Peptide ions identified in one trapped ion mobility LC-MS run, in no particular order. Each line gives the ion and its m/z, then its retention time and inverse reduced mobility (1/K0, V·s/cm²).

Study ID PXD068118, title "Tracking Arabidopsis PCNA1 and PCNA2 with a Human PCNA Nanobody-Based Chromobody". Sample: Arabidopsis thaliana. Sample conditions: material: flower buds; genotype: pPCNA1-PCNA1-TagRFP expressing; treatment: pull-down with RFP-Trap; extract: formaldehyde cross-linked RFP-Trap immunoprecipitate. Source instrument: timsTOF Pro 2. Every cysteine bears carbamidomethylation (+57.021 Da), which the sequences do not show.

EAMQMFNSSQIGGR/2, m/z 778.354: 38.3 min, 1/K0 0.971
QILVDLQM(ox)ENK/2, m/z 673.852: 37.0 min, 1/K0 0.949
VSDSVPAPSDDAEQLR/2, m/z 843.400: 25.9 min, 1/K0 1.034
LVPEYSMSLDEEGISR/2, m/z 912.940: 49.5 min, 1/K0 1.087
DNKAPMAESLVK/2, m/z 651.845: 25.3 min, 1/K0 0.930
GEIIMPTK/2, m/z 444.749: 25.3 min, 1/K0 0.784
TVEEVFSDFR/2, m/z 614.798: 51.0 min, 1/K0 0.897
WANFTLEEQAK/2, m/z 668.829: 43.1 min, 1/K0 0.928
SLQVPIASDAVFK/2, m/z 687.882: 59.9 min, 1/K0 0.964
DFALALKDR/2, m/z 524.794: 35.5 min, 1/K0 0.870
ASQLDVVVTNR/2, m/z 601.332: 28.0 min, 1/K0 0.903
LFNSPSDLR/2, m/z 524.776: 30.4 min, 1/K0 0.837
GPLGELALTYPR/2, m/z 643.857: 57.8 min, 1/K0 0.935
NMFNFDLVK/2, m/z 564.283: 65.3 min, 1/K0 0.873
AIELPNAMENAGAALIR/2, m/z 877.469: 68.0 min, 1/K0 1.077
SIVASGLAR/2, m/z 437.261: 22.7 min, 1/K0 0.788
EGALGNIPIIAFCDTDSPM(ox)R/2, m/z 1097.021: 70.7 min, 1/K0 1.188
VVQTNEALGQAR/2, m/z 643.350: 15.9 min, 1/K0 0.912
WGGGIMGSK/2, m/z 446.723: 26.8 min, 1/K0 0.772
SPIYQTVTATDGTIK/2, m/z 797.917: 36.6 min, 1/K0 1.019
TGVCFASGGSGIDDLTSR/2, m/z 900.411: 45.1 min, 1/K0 1.081
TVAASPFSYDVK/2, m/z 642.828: 38.3 min, 1/K0 0.922
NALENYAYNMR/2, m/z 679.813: 34.6 min, 1/K0 0.974
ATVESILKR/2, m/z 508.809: 25.4 min, 1/K0 0.844
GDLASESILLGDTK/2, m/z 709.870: 49.0 min, 1/K0 0.980
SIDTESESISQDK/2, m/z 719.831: 15.7 min, 1/K0 0.962
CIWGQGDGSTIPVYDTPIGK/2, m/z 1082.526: 73.3 min, 1/K0 1.179
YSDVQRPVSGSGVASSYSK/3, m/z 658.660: 16.5 min, 1/K0 0.843
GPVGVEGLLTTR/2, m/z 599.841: 50.1 min, 1/K0 0.897
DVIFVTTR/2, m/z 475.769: 37.8 min, 1/K0 0.813
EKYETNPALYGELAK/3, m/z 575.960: 33.3 min, 1/K0 0.838
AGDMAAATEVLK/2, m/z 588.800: 33.8 min, 1/K0 0.865
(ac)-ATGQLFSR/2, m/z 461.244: 37.4 min, 1/K0 0.814
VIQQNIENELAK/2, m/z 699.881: 32.2 min, 1/K0 0.985